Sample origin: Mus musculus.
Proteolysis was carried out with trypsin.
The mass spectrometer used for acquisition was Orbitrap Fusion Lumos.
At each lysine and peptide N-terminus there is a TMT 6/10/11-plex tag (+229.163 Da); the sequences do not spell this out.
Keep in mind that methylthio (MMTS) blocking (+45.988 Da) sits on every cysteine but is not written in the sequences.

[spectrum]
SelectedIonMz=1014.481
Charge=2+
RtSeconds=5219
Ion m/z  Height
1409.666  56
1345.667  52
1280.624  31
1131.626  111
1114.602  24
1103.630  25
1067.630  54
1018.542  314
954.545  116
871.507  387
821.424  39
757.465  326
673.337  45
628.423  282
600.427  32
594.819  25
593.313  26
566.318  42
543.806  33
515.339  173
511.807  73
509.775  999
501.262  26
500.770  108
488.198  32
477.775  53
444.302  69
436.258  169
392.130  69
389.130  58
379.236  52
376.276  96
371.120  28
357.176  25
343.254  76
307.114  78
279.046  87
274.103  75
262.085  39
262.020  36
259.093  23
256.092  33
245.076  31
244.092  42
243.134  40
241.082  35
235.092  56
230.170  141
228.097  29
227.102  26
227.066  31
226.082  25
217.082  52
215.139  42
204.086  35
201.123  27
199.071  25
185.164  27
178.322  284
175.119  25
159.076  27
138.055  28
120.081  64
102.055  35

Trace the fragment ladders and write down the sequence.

Precursor neutral mass is 2026.947 Da (m/z 1014.481, charge state 2+).

b ions read from the N-terminal end; the starting point is a proton (1.007):
b1 343.254: +342.247 = L/I with the terminal +229.16
b2 444.302: +101.048 = T
b3 515.339: +71.037 = A
b4 628.423: +113.084 = L/I
b5 757.465: +129.042 = E
b6 871.507: +114.042 = N
b7 1018.542: +147.035 = M(+15.99)
b8 1131.626: +113.084 = L/I
b9 1280.624: +148.998 = C(+45.99)
b10 1409.666: +129.042 = E
The whole peptide (MH+ - H2O) lies 600.28 above the last b ion, matching residues left unassigned

These steps get as far as LTALENM(ox)LCE{600.28}, leaving the gaps open. Read L as L or I.

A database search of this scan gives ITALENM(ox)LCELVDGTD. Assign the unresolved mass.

600.28: LVDGTD, 600.276 by calculation
Total: 2026.946 Da calculated, 2026.947 Da from the precursor.

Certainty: high
Fragment ions:
ion	m/z
Imm-E	102.055
y2-H2O	217.082
intact tag	230.170
y2	235.092
y3-H2O	274.103
b1	343.254
internal LEN	357.176
y4-H2O	389.130
internal LCE	392.130
b2	444.302
y5-H2O	488.198
b3	515.339
a4	600.427
b4	628.423
b5	757.465
b6	871.507
b7-CH4SO	954.545
b7	1018.542
b8-CH4SO	1067.630
a8	1103.630
b8-NH3	1114.602
b8	1131.626
b9	1280.624
b10-CH4SO	1345.667
b10	1409.666